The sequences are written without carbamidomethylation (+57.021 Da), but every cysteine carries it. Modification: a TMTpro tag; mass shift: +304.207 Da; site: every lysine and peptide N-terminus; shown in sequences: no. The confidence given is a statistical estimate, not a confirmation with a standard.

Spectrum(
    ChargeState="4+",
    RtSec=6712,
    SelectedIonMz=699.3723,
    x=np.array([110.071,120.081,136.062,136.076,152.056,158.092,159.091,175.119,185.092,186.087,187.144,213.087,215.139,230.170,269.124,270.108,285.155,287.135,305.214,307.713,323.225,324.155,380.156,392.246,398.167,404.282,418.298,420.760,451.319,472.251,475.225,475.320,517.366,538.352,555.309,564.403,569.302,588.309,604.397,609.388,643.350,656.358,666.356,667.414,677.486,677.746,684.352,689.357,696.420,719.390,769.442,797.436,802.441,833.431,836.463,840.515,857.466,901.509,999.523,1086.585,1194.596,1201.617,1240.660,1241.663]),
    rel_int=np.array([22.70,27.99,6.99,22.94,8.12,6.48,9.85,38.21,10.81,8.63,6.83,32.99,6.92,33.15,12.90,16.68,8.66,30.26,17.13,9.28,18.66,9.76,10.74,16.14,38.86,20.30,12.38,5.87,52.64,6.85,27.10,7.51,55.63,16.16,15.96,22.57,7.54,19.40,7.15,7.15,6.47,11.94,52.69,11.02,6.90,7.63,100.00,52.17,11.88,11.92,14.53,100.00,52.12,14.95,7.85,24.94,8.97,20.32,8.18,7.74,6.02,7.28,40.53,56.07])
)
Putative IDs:
1. VLPPEVADGGVVDSGVYAVPPPAER 90%
Modified residues: only the fixed ones; Chemical formula: C120[13C]7H201N29[15N]2O39; Monoisotopic mass: 2793.4874 Da; Precursor error: -9.7 ppm; Share of listed intensity explained: 23%; Backbone bonds with an ion: 9 of 24; From protein: Breast cancer anti-estrogen resistance protein 1 (BCAR1, P56945); Species: Homo sapiens
Assigned peaks:
517.366  b2
666.356  y6
175.119  y1
287.135  y2-NH3
840.515  b5
136.076  imm(Y)
404.282  b1
305.214  intact tag
324.155  internal-PPE
285.155  y5²⁺
999.523  y9
836.463  y8
569.302  y5
472.251  y4
158.092  y1-NH3

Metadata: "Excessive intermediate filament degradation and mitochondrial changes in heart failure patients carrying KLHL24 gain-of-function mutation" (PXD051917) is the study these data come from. The sample originates from Homo sapiens. The digestion used trypsin. Acquired on Orbitrap Exploris 480 with HCD.